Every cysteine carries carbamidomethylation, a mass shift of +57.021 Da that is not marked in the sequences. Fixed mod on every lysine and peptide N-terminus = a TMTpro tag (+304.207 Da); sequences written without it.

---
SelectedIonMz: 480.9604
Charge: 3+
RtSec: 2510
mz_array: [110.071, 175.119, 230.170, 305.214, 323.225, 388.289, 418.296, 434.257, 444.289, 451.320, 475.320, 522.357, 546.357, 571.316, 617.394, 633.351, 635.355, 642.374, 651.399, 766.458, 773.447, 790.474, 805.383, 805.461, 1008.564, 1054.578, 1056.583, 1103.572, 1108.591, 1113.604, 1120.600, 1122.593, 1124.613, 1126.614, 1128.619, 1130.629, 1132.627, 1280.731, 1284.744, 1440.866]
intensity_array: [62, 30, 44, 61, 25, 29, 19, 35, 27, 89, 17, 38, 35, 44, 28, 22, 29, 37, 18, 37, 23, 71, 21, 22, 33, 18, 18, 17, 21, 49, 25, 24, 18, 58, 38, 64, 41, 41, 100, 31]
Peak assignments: 305.214 = whole tag | 451.320 = y1 | 522.357 = y2 | 651.399 = y3 | 773.447 = b4-17 | 790.474 = b4 | 1440.866 = precursor
Putative peptide: RLTDEAK
ID confidence: 95%
Other contenders: none
Molecular formula: C50[13C]14H111N13[15N]4O19 | Precursor error: +0.0 ppm | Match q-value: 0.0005 | From protein: Lymphokine-activated killer T-cell-originated protein kinase (Pbk, Q9JJ78) | Taxon: Mus musculus | Neutral mass: 1439.859 Da

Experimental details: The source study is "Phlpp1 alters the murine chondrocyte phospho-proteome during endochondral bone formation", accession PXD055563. This sample is of Mus musculus origin. Experimental condition: material: chondrocytes; extract: total protein (unenriched); fraction: 04. Proteins were digested with trypsin. For these measurements the instrument was Orbitrap Fusion Lumos.